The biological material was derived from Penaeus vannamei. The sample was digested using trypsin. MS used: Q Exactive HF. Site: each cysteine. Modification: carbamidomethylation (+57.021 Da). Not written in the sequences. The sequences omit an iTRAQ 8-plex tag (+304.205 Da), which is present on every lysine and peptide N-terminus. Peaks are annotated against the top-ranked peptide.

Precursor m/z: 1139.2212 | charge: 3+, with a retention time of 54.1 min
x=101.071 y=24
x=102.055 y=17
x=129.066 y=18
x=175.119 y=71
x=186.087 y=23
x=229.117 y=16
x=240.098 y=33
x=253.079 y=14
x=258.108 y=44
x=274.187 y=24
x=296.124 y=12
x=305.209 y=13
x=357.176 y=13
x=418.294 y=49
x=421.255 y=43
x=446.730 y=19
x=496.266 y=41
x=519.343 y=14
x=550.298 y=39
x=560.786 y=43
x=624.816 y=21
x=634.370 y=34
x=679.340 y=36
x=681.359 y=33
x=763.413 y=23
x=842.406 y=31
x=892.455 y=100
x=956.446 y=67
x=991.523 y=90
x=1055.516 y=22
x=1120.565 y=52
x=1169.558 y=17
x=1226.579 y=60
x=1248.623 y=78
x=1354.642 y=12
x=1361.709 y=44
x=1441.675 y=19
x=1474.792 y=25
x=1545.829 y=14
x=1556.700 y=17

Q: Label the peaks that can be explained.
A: 175.119: y1 +R | 274.187: y2 +V | 421.255: y3 +F | 550.298: y4 +E | 679.340: y5 +E | 842.406: y6 +Y | 956.446: y7 +N | 1055.516: y8 +V | 1169.558: y9 +N | 1226.579: y10 +G | 1354.642: y11 +Q | 1441.675: y12 +S | 1556.700: y13 +D | 418.294: b1 +L | 519.343: b2 +T | 634.370: b3 +D | 763.413: b4 +E | 892.455: b5 +E | 991.523: b6 +V | 1120.565: b7 +E | 1248.623: b8 +Q | 1361.709: b9 +L | 1474.792: b10 +L | 1545.829: b11 +A | 129.066: internal AG | 186.087: internal GQ | 229.117: internal EV | 240.098: internal EQ-18 | 258.108: internal EQ | 357.176: internal VEQ | 101.071: imm. Q | 102.055: imm. E

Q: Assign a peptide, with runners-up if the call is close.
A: LTDEEVEQLLAGQEDSQGNVNYEEFVR
Reliability: secure

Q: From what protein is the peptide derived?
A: Myosin-2 essential light chain (C7M84_005324, A0A3R7PSX2), residues 47 to 73.

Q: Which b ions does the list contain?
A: b1, b2, b3, b4, b5, b6, b7, b8, b9, b10 and b11.